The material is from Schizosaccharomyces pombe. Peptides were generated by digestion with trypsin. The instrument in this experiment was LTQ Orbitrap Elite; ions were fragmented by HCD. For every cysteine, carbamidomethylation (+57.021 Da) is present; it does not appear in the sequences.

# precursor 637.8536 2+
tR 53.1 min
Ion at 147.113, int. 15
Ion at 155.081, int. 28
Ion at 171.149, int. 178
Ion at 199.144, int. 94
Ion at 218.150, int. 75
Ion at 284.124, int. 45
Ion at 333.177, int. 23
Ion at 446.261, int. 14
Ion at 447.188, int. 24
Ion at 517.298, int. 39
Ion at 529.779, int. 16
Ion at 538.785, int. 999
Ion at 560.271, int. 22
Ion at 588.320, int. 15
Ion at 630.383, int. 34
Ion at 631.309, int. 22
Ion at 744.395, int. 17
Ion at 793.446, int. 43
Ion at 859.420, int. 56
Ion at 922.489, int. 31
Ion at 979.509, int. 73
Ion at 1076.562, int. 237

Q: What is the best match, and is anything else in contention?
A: VVPGEYLAIDAK
Est. probability: 99%

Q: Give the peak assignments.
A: 147.113 = y(1), 218.150 = y(2), 333.177 = y(3), 446.261 = y(4), 517.298 = y(5), 630.383 = y(6), 793.446 = y(7), 922.489 = y(8), 979.509 = y(9), 1076.562 = y(10), 538.785 = y(10)^2, 588.320 = y(11)^2, 199.144 = b(2), 529.779 = y(10)-H2O^2, 171.149 = a(2), 155.081 = internal-PG, 284.124 = internal-PGE, 447.188 = internal-PGEY, 560.271 = internal-PGEYL, 631.309 = internal-PGEYLA

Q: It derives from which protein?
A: Pre-mRNA-splicing factor prp12 (prp12, Q9UTT2), residues 121 to 132.

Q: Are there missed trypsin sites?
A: No site was missed.